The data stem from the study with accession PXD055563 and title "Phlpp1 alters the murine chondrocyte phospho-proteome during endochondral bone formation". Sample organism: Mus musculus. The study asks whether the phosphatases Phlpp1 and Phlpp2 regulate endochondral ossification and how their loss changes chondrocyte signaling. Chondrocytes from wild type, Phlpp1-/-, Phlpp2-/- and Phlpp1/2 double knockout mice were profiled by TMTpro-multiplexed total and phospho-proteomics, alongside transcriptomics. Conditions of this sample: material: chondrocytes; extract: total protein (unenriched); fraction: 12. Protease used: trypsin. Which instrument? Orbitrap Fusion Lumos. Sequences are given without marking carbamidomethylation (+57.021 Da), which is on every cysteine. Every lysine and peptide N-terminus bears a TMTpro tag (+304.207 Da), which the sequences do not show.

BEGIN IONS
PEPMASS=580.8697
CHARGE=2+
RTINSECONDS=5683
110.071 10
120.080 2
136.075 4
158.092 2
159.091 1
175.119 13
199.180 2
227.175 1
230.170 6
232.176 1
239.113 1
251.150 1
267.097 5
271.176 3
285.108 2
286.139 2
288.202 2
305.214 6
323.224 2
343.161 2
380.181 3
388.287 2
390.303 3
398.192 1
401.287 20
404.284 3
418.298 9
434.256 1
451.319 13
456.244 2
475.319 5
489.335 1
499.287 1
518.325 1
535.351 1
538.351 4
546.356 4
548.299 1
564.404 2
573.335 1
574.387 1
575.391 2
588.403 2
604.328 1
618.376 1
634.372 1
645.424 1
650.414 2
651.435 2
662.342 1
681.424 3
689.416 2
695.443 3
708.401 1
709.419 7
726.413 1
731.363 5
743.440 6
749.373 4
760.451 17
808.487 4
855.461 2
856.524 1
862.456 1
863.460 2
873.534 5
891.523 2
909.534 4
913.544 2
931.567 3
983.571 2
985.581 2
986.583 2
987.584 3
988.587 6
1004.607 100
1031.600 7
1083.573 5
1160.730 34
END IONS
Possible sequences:
  IGIGDIIR - 0.99
PTMs: only the fixed ones
Elemental formula: C46[13C]7H94N12[15N]2O14
Mass error: -0.1 ppm
Matched intensity: 34%
Bonds covered: 7 of 7
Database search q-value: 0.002
Species: Mus musculus
Labelled peaks: y1 175.119, y2 288.202, y3 401.287, y5 573.335, y7 743.440, b1 418.298, b2 475.319, b3 588.403, b4 645.424, b5 760.451, b6 873.534, y1-NH3 158.092, y2-NH3 271.176, y4-NH3 499.287, y7-NH3 726.413, a1 390.303, precursor 1160.730, internal IGD 286.139, internal GIGD 343.161, tag ion 305.214